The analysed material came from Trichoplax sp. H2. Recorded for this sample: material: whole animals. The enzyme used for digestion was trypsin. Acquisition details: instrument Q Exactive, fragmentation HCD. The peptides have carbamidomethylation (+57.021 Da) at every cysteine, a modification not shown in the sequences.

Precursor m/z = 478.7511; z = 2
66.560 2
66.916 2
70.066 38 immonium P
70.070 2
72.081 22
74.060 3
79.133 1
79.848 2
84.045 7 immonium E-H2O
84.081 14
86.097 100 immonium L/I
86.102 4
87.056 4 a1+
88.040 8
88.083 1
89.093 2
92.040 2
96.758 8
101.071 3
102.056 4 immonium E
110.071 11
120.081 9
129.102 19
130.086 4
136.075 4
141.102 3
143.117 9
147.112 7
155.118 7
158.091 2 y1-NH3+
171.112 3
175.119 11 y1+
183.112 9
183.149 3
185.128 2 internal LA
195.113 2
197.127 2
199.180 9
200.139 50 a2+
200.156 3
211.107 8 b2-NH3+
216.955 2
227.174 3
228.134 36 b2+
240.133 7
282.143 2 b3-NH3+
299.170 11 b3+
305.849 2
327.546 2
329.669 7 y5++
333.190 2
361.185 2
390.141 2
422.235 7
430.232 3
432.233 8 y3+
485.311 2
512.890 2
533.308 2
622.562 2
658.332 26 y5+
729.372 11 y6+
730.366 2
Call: NLAPEWAR
Certainty: leaning, 80%
Also possible: none of these, doubtful, 20%
Measured neutral mass: 955.488 Da